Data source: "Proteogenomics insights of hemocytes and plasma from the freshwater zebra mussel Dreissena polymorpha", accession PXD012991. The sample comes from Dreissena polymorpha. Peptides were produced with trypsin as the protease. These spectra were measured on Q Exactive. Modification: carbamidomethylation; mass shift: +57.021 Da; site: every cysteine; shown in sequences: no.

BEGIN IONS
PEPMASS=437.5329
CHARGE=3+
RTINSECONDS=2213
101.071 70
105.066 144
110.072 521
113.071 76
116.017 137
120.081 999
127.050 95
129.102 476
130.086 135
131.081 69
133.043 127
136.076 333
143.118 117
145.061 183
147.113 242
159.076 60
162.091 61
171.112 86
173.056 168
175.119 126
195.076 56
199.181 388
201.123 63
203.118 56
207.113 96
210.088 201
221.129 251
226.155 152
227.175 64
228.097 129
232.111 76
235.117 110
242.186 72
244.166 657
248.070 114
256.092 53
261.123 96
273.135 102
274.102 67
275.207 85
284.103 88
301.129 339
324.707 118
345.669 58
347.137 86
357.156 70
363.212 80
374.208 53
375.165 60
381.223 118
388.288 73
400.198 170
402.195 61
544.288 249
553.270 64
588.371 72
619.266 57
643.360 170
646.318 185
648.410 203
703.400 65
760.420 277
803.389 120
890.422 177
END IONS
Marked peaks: 110.072 -> Imm-H | 120.081 -> Imm-F | 129.102 -> y1-H2O | 130.086 -> y1-NH3 | 131.081 -> internal GT-CO | 133.043 -> Imm-C(cam) | 136.076 -> Imm-Y | 145.061 -> a2 | 147.113 -> y1 | 159.076 -> internal GT | 173.056 -> b2 | 226.155 -> y2-H2O | 235.117 -> internal HP | 244.166 -> y2 | 248.070 -> internal SC | 256.092 -> b3-H2O | 273.135 -> internal YH-CO | 274.102 -> b3 | 301.129 -> internal YH | 347.137 -> internal SCV | 363.212 -> y3-H2O | 381.223 -> y3 | 400.198 -> internal VYH | 402.195 -> y6²⁺ | 544.288 -> y4 | 643.360 -> y5 | 803.389 -> y6 | 890.422 -> y7
Leading candidate: DGTFSCVYHPK - 99%
Calculated monoisotopic mass: 1309.5761 Da | Share of listed intensity explained: 61% | Source protein: Uncharacterized protein (DPMN_118122, A0A9D4JN80) | Location: 503-513 | Organism: Dreissena polymorpha | Observed mass: 1309.577 Da